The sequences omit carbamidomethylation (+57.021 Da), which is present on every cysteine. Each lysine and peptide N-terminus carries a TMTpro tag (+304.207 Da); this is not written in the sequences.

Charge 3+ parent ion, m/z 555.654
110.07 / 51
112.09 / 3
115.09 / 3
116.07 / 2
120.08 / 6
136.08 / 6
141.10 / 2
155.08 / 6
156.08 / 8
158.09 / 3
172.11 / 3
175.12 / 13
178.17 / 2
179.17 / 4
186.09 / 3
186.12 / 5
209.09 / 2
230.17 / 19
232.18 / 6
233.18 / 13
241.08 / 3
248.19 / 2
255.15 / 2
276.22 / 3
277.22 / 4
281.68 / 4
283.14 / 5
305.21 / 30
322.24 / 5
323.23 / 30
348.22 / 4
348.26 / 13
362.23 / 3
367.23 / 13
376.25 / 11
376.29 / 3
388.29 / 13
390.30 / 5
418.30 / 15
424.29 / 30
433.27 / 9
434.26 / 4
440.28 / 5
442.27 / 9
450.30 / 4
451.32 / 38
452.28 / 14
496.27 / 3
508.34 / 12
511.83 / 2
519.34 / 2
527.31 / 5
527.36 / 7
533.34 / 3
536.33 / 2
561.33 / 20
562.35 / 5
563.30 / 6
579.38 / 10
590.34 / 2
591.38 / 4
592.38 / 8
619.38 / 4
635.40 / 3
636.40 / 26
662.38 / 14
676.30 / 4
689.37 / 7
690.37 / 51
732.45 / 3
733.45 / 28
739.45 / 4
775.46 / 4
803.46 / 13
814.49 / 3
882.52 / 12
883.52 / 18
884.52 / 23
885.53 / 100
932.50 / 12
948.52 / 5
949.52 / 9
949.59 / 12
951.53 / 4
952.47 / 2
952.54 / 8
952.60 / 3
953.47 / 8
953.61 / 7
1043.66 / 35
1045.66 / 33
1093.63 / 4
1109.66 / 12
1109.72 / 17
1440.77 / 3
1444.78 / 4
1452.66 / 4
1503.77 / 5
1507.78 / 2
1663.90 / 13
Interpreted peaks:
y1: 451.32
y2: 579.38
y3: 636.40
y4: 733.45
y4++: 367.23
b1: 376.25
b2: 433.27
b3: 561.33
b4: 690.37
b5: 803.46
b6: 932.50
y2-NH3: 562.35
y2-NH3++: 281.68
y3-NH3: 619.38
a1: 348.26
a3: 533.34
a4: 662.38
a5: 775.46
internal PGQ: 283.14
intact tag: 305.21
Rank 1: AGQELEPGQK (confidence 99%)
Mods: only the fixed ones
Calculated mass: 1663.9390 Da
Bonds covered: 9 of 9
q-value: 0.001
Observed mass: 1663.940 Da

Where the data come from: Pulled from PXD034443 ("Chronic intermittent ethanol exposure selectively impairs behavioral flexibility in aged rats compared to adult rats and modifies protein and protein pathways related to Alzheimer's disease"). The sample originates from Rattus norvegicus. Recorded for this sample: material: hippocampus; time: aged (70 weeks old at start); tmt mix: ethanol gavage and water gavage rats; fraction: 19. Proteolysis: trypsin. Acquired on Q Exactive HF.